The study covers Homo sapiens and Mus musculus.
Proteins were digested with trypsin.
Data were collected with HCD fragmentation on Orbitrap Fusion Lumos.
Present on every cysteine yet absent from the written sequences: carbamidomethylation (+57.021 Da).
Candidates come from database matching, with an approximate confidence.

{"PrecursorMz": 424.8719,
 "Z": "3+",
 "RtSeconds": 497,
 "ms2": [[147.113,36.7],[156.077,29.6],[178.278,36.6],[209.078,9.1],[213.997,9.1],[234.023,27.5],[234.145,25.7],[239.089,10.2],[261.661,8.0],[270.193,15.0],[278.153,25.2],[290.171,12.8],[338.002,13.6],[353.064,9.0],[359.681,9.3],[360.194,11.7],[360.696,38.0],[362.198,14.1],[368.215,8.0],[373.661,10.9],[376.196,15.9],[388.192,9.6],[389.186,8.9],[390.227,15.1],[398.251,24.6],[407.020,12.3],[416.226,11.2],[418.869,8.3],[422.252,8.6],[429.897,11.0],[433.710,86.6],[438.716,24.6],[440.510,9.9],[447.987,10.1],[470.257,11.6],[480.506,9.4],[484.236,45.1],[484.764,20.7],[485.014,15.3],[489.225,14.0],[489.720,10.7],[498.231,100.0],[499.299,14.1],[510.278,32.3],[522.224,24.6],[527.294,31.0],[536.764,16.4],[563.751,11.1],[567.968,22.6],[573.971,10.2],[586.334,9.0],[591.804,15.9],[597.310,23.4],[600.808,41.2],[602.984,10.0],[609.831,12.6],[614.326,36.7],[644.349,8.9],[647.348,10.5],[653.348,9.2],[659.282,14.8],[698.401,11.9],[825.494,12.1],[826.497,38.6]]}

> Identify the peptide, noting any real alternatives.
RLQESHDEMK
Reliability: firm

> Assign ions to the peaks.
147.11: y1; 270.19: b2; 278.15: y2; 373.66: y6++; 376.20: b6++; 389.19: y3-H2O; 398.25: b3; 418.87: prec-H2O+++; 433.71: b7++; 489.23: b8-H2O++; 489.72: b8-NH3++; 498.23: b8++; 499.30: a4; 522.22: y4; 527.29: b4; 563.75: b9++; 586.33: a5; 614.33: b5; 659.28: y5